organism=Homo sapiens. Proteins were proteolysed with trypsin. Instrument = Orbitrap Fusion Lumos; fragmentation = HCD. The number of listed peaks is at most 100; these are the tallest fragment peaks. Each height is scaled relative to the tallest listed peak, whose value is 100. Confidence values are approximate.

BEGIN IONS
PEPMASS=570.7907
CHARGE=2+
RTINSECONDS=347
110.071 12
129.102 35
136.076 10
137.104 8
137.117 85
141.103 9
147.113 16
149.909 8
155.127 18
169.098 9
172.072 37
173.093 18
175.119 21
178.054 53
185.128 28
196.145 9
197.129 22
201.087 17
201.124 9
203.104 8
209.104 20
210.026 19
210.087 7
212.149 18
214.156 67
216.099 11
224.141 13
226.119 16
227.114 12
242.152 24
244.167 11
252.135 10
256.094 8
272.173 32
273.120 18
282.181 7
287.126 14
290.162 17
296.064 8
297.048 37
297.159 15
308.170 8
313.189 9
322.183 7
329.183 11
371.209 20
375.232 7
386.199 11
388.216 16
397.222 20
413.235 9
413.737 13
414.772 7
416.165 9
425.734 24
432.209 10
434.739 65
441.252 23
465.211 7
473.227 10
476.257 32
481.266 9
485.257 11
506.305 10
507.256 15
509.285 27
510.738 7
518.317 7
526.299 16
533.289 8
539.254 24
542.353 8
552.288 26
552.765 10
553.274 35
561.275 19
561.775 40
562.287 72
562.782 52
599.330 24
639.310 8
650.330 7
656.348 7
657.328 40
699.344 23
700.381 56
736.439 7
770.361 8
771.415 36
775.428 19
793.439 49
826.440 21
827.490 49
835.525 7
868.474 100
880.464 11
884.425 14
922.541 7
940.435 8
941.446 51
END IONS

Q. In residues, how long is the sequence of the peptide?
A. Number of residues: 12.

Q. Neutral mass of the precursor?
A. 1139.567 Da; that is (m/z − 1.00728) times 2.

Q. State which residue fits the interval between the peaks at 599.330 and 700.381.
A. Observed difference: 101.051. Matching residue: threonine (T). Residue mass: 101.048.

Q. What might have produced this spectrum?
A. GNTPATGTTQGK(+8.01)
Probability correct: 0.99

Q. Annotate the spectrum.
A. 137.117 -> y1-18, 155.127 -> y1, 172.072 -> b2, 212.149 -> y2, 256.094 -> b3-17, 273.120 -> b3, 425.734 -> y9-18^2+, 434.739 -> y9^2+, 441.252 -> y4, 476.257 -> y10-18^2+, 485.257 -> y10^2+, 561.775 -> parent-18^2+, 562.287 -> parent-17^2+, 599.330 -> y6, 700.381 -> y7, 771.415 -> y8, 868.474 -> y9

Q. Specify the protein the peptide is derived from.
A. Ribosome-binding protein 1 (RRBP1, Q9P2E9), residues 189 to 200.